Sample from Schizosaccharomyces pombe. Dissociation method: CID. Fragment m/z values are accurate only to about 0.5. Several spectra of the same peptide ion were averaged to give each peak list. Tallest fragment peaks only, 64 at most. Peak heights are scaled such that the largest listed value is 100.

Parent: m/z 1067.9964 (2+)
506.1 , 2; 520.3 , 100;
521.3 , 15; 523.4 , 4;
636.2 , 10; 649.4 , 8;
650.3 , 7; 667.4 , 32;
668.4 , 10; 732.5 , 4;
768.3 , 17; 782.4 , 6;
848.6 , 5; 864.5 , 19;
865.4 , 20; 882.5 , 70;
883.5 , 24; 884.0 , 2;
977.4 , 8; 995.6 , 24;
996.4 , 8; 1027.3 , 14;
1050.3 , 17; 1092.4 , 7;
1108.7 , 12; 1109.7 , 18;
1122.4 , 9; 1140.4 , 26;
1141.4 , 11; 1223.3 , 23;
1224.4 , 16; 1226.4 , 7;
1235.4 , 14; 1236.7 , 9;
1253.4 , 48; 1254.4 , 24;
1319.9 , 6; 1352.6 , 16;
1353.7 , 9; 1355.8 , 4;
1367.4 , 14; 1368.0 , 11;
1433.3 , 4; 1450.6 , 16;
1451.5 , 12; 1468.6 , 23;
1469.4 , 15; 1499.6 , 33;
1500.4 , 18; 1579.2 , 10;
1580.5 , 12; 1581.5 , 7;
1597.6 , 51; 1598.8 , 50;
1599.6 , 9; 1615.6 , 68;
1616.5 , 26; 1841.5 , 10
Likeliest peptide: YDDEIFEDLINTFPEFK
Assignment confidence: confident, 99%
Also possible: nothing close
Elemental formula: C100H139N19O33
Monoisotopic mass: 2133.9783 Da
Matched intensity: 78%
Bonds covered: 9 of 16
Order taken from the database: Y1-I5, E7-D8, P14-E15, F16-K17
Peak annotations: y4 520.3, y7 882.5, b13 1615.6, b13-18 1597.6, b10 1253.4, y12 1499.6, y5 667.4, b13 M+1 1616.5, b9 1140.4, y8 995.6, b10 M+1 1254.4, y7 M+1 883.5, b12 1468.6, y7-17 865.4, y7-18 864.5, y12 M+1 1500.4, y6 768.3, y11 1352.6, b12-18 1450.6, y4 M+1 521.3, b12 M+1 1469.4, b10-18 1235.4, b11 1367.4, b8 1027.3, y9 1108.7, b12-18 M+1 1451.5, b9 M+1 1141.4, y5 M+1 668.4, b5 636.2, b15 1841.5, y11 M+1 1353.7, b9-18 1122.4, y8 M+1 996.4, y8-18 or y16-18^2 977.4, y5-18 649.4, b4-17 506.1